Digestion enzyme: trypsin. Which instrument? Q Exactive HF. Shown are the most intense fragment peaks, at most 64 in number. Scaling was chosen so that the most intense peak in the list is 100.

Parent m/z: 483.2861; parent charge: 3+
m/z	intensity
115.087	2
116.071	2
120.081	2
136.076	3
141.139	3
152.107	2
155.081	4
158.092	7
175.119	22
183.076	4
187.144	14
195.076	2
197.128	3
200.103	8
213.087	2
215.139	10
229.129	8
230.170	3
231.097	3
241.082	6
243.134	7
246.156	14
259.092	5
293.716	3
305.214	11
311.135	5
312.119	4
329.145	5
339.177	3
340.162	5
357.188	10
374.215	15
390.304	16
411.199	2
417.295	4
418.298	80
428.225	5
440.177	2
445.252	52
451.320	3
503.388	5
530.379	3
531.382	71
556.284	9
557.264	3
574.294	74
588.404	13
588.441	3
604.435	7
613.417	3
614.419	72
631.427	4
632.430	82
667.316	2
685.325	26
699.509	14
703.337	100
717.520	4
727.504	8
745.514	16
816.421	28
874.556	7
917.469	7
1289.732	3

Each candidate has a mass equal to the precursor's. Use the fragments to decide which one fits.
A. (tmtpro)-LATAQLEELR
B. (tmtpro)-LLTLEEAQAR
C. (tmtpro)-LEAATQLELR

Answer: B
b and y ions matched in the spectrum: 2 for A, 13 for B and 2 for C.

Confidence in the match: very high, 99%
Ion assignments: y(6) = 703.337; b(3) = 632.430; b(1) = 418.298; y(5) = 574.294; b(3)-H2O = 614.419; b(2) = 531.382; y(4) = 445.252; y(7) = 816.421; y(6)-H2O = 685.325; y(1) = 175.119; b(4) = 745.514; a(1) = 390.304; y(3) = 374.215; internal LT-CO = 187.144; y(2) = 246.156; cleaved tag = 305.214; y(3)-NH3 = 357.188; internal LT = 215.139; y(5)-H2O = 556.284; internal AQ = 200.103; y(2)-NH3 = 229.129; b(4)-H2O = 727.504; b(5) = 874.556; y(1)-NH3 = 158.092; y(8) = 917.469; internal LE = 243.134; a(3) = 604.435; internal EE-H2O = 241.082; y(4)-NH3 = 428.225; a(2) = 503.388; internal EE = 259.092; internal EAQ-H2O = 311.135; internal EAQ = 329.145; a(4) = 717.520; internal LT-H2O = 197.128; y(5)-NH3 = 557.264; internal EE-CO = 231.097